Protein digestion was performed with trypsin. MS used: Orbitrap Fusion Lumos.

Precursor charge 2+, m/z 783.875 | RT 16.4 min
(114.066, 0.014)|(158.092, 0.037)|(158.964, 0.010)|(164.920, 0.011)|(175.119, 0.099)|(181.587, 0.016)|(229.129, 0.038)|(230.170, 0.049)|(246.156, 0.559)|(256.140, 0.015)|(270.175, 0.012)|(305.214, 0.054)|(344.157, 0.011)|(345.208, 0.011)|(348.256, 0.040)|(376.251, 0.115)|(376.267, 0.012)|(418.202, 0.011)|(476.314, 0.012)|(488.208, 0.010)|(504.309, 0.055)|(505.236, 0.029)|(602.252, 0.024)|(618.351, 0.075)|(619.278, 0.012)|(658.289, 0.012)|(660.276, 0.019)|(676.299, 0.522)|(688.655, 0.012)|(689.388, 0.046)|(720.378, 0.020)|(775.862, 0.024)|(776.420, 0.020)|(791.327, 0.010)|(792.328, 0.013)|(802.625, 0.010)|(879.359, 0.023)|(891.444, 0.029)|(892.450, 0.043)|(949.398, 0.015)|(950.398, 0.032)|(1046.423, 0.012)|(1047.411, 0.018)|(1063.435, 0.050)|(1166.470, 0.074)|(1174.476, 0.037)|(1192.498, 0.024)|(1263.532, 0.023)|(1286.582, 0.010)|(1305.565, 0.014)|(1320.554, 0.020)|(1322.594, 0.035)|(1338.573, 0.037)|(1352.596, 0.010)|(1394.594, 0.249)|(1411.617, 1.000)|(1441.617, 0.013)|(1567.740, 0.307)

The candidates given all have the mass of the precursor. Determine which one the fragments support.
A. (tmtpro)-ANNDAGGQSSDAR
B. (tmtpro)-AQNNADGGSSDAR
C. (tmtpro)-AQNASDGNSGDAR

Best fit: C
A count of matched b and y ions gives 3 for A, 7 for B and 15 for C.

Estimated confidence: 0.99
Fragment ions: y1-17 at 158.092; y1 at 175.119; y2-17 at 229.129; y2 at 246.156; whole tag at 305.214; y3-17 at 344.157; a1 at 348.256; b1 at 376.251; y4 at 418.202; a2 at 476.314; y5-17 at 488.208; b2 at 504.309; y5 at 505.236; y6-17 at 602.252; b3 at 618.351; y6 at 619.278; y7-18 at 658.289; y7 at 676.299; b4 at 689.388; b5 at 776.420; y8 at 791.327; b6 at 891.444; y10 at 949.398; y11 at 1063.435; y12-17 at 1174.476